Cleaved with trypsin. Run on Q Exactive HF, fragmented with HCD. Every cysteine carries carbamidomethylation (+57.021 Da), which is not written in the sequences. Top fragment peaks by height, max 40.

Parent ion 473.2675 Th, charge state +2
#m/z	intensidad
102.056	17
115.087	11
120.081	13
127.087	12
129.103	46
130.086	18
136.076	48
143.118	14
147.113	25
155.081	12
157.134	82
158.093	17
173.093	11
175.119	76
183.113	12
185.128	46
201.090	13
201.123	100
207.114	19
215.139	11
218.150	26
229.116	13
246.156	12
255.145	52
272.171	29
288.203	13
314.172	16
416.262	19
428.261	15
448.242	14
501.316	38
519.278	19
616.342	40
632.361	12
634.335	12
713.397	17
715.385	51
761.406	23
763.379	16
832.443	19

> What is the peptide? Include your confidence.
IAEIATEAK
Match confidence: 0.99

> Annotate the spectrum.
147.113 = y1+ | 218.150 = y2+ | 448.242 = y4+ | 519.278 = y5+ | 632.361 = y6+ | 761.406 = y7+ | 832.443 = y8+ | 185.128 = b2+ | 314.172 = b3+ | 129.103 = y1-H2O+ | 130.086 = y1-NH3+ | 201.123 = y2-NH3+ | 157.134 = a2+ | 102.056 = E immonium

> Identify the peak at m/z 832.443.
The identity of the m/z 832.443 peak is y8+: the last 8 residues (AEIATEAK), charge 1+.